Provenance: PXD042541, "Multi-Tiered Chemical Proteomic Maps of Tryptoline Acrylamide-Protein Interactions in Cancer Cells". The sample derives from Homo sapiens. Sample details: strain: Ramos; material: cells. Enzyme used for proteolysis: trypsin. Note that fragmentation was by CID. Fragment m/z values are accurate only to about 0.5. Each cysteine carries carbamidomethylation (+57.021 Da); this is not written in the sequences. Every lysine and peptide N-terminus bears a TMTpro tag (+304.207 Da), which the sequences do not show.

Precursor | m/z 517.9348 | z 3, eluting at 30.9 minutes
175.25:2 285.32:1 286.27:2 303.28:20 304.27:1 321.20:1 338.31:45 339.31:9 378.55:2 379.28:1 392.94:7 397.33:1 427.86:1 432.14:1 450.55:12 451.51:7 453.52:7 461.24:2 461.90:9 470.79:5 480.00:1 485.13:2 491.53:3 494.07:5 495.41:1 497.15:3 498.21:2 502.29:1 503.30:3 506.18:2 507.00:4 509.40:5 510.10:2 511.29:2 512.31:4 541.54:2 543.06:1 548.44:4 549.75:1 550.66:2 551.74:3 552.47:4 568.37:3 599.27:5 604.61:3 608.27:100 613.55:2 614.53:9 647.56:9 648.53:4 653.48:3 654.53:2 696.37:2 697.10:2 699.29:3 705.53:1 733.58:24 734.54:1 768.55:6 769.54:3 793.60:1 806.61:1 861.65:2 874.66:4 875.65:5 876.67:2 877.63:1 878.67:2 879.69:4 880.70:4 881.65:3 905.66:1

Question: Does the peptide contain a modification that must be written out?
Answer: No, there is none to report.

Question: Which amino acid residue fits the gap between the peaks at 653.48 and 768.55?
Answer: The step is 115.07; aspartate (D) has residue mass 115.03 and matches it.

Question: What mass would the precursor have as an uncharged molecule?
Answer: 1550.783 Da, i.e. (m/z − 1.00728) × 3.

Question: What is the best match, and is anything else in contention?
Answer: GWVHDSIDYR
Estimated confidence: secure

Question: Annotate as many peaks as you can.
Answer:
mz,ion
338.31,y2+
392.94,b4++
450.55,b5++
608.27,b8++
647.56,b3+
648.53,b3+ isotope
653.48,y5+
654.53,y5+ isotope
768.55,y6+
769.54,y6+ isotope

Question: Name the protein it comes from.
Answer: Tyrosine-protein kinase BAZ1B (BAZ1B, Q9UIG0), residues 927 to 936.

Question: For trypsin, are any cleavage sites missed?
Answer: Zero missed sites.

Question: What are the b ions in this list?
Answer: b3, b4, b5 and b8.